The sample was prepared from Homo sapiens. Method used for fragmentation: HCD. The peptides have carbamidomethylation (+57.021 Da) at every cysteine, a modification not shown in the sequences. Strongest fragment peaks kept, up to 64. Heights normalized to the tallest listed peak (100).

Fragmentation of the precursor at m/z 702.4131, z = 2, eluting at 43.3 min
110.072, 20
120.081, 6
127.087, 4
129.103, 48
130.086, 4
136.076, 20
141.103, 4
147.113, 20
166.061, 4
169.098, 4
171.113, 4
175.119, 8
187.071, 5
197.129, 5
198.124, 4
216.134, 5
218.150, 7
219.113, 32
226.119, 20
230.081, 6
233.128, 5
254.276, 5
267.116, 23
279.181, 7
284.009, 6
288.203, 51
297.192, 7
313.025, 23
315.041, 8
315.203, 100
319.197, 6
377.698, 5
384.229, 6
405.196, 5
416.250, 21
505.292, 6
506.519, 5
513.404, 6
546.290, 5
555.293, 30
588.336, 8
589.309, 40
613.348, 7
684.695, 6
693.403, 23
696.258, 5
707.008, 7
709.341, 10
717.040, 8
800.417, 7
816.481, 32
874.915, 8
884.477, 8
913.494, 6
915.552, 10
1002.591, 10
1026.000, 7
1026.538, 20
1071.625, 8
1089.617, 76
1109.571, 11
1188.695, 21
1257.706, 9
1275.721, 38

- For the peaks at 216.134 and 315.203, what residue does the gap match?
  The two peaks differ by 99.069; this matches valine (V), residue mass 99.068.

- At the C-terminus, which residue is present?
  K = lysine.

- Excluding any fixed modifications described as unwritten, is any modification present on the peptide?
  No, there is none to report.

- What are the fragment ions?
  147.113 -> y1+ +K, 218.150 -> y2+ +A, 416.250 -> y4+ +TP, 816.481 -> y8+, 915.552 -> y9+ +V, 1002.591 -> y10+ +S, 1188.695 -> y12+ +VS, 1275.721 -> y13+ +S, 216.134 -> b2+ +KS, 315.203 -> b3+ +V, 588.336 -> b6+ +SSV, 1089.617 -> b11+, 1257.706 -> b13+ +PA, 129.103 -> y1-H2O+, 130.086 -> y1-NH3+, 198.124 -> b2-H2O+, 297.192 -> b3-H2O+, 384.229 -> b4-H2O+, 693.403 -> prec-H2O++, 141.103 -> internal PA-CO, 169.098 -> internal PA

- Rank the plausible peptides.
  KSVSSVLSSLTPAK, probability 90%

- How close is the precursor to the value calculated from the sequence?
  The calculated m/z is 702.4088, so the error is +6.1 ppm.

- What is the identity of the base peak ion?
  m/z 315.203 is labelled b3+, which refers to the first 3 residues (KSV), charge 1+.

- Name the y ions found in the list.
  y1, y2, y4, y8, y9, y10, y12 and y13.